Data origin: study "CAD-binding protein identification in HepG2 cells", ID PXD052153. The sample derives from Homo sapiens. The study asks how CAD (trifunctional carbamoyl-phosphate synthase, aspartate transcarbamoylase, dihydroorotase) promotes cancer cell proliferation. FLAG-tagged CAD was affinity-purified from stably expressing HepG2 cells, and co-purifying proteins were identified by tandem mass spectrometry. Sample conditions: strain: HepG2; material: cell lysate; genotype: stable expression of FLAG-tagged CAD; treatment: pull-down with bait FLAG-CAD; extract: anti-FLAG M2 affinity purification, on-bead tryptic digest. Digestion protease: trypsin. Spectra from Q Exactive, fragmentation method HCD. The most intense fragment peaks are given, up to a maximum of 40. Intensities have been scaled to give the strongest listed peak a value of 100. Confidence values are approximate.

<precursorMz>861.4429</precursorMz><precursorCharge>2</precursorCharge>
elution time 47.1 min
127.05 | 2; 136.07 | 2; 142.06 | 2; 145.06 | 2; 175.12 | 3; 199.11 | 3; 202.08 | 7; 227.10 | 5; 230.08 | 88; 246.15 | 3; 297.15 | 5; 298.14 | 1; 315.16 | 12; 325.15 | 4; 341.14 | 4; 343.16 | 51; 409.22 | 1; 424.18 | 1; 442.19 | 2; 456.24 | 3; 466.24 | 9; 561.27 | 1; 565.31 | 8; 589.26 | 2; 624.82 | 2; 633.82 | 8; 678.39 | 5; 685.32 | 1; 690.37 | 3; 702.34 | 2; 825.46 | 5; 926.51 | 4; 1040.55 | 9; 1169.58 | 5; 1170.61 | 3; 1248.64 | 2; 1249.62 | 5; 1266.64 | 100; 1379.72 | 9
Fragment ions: y1 (175.12), y2 (246.15), y3 (409.22), y4 (466.24), y5 (565.31), y6 (678.39), y7 (825.46), y8 (926.51), y9 (1040.55), y10 (1169.58), y11 (1266.64), y11(2+) (633.82), y12 (1379.72), y12(2+) (690.37), b2 (230.08), b3 (343.16), b4 (456.24), y11-H2O (1248.64), y11-NH3 (1249.62), y11-H2O(2+) (624.82), b3-H2O (325.15), a1 (145.06), a2 (202.08), a3 (315.16), int. PE-CO (199.11), int. PE (227.10), int. PEN (341.14), int. PENT (442.19), int. PENTF (589.26), int. PENTFI (702.34), Imm-Y (136.07)
Proposed sequence: (cam)-DGLLPENTFIVGYAR
Conf.: 65%
Competing matches: D(cam)GLLPENTFIVGYAR - 10%
The fragments leave the site open.